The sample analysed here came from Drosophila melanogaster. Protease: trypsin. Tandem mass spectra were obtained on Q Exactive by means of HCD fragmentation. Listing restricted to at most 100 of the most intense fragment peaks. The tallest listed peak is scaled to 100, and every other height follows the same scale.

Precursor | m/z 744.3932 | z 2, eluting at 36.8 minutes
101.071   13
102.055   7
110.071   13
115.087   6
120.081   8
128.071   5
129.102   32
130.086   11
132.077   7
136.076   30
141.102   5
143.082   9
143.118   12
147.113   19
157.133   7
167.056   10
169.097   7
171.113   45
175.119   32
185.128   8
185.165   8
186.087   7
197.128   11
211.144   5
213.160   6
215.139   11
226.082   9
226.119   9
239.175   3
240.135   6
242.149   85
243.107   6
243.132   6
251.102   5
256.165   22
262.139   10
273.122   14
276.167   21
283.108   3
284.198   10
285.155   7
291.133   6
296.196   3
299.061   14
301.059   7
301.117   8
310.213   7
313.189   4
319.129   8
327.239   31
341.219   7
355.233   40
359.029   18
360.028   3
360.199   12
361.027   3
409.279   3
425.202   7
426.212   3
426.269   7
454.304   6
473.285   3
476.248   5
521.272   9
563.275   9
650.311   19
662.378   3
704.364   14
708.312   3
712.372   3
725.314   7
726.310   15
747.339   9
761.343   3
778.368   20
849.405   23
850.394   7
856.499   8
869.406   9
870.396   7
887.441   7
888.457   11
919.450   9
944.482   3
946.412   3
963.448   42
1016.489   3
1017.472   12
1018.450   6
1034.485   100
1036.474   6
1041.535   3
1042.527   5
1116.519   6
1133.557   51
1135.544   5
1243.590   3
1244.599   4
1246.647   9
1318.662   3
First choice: VAALVANAQSSAETR, near certain
Modified residues: none
Error: -1.4 ppm
Intensity explained: 56%
Cleavages seen: 12 of 14
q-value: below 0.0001
Species: Drosophila melanogaster
Order not fixed by the main ion series: V1-A2, A12-E13
What each peak is:
immonium Q	101.071
immonium E	102.055
int(AA-CO)	115.087
int(AA)	143.082
a2	143.118
int(AL-CO)	157.133
b2	171.113
y1	175.119
int(AL)	185.128
int(LV-CO)	185.165
int(AN)	186.087
int(LV)	213.160
b3	242.149
int(AAL)	256.165
y2	276.167
int(ALV)	284.198
int(VAN)	285.155
a4	327.239
b4	355.233
y8^2	425.202
b5	454.304
y4	476.248
y5	563.275
y6	650.311
y7-NH3	761.343
y7	778.368
y8	849.405
y9	963.448
y10	1034.485
y11-NH3	1116.519
y11	1133.557
y12	1246.647